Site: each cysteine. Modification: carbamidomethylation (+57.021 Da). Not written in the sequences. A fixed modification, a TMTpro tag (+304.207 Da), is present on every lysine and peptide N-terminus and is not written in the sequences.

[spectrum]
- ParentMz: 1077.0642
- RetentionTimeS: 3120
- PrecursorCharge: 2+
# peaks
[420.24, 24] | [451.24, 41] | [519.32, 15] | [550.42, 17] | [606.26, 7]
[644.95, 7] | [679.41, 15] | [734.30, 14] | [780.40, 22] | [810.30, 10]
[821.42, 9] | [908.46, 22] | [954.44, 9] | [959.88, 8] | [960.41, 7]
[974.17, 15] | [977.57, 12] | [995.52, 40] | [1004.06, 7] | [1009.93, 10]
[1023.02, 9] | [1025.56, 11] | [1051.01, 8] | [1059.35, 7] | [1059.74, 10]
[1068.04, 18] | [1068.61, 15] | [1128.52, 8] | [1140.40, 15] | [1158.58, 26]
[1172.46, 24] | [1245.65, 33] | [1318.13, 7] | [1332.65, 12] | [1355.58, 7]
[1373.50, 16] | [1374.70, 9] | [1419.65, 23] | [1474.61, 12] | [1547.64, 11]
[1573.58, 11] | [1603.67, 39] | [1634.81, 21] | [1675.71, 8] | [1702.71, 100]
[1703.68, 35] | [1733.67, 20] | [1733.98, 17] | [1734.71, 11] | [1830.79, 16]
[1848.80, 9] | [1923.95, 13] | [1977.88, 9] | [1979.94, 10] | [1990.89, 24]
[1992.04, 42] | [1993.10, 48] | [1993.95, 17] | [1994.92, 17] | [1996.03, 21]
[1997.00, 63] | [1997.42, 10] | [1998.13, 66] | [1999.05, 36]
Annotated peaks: 420.24 = b1+, 451.24 = y1+, 519.32 = b2+, 550.42 = y2+, 606.26 = b3+, 679.41 = y3+, 734.30 = b4+, 780.40 = y4+, 821.42 = b5+, 908.46 = b6+ or y5+, 977.57 = y6-H2O+ or b7-H2O+, 995.52 = y6+, 1068.04 = precursor-H2O++, 1140.40 = b8-H2O+, 1158.58 = y7+, 1245.65 = y8+, 1332.65 = y9+, 1355.58 = b10-H2O+, 1373.50 = b10+, 1419.65 = y10+, 1474.61 = b11+, 1547.64 = y11+, 1603.67 = b12+, 1634.81 = y12+, 1702.71 = b13+, 1703.68 = b13+ M+1, 1733.98 = y13+
Matches:
1) DVSQSSSYSQTEVK (prob. 0.99)
PTMs: only the fixed ones | Elemental formula: C79[13C]14H151N19[15N]4O34 | Mass error: -0.3 ppm | Bond coverage: 12 of 13 | Precursor neutral mass: 2152.114 Da | Order not shown by the fragments: S9-Q10

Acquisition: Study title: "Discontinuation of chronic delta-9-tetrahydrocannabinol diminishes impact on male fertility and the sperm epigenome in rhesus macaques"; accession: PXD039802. Organism of origin: Macaca mulatta. Recorded for this sample: run type: fraction series; material: seminal fluid; mixed conditions: pre-THC, moderate THC, heavy THC and post-discontinuation samples plus pooled reference. Protein cleavage by trypsin. The peptides were measured on Orbitrap Fusion. Fragment m/z values are accurate only to about 0.5.